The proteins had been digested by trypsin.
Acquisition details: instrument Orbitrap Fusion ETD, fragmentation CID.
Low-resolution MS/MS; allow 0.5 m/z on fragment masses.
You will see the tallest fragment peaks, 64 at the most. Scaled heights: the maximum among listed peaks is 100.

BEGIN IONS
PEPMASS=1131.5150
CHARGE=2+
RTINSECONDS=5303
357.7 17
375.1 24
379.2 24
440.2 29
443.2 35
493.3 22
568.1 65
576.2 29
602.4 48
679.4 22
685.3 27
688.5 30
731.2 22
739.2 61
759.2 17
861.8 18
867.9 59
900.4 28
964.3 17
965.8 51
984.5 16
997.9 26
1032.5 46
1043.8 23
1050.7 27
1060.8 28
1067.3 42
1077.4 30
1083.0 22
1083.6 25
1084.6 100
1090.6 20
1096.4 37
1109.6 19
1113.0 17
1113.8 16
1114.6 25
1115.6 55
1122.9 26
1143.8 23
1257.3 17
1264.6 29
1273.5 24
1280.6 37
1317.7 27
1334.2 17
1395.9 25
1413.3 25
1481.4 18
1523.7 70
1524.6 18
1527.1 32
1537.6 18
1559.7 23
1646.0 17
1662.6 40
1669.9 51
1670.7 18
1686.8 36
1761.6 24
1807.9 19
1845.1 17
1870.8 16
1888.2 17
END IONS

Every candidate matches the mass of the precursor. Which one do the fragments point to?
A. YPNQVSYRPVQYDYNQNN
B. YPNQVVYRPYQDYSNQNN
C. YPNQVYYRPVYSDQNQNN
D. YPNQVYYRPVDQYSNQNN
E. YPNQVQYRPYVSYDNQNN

YPNQVYYRPVDQYSNQNN, choice D. Matched b and y ion counts: 3 for A, 8 for B, 7 for C, 11 for D and 4 for E.

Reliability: very high
Interpreted peaks: 375.1 [y3 or b3], 576.2 [y5], 602.4 [b5], 739.2 [y6], 900.4 [a7], 964.3 [y8-H2O], 1084.6 [b8], 1280.6 [b10], 1523.7 [b12], 1524.6 [b12 iso1], 1686.8 [b13], 1870.8 [b15-NH3 or y15-NH3]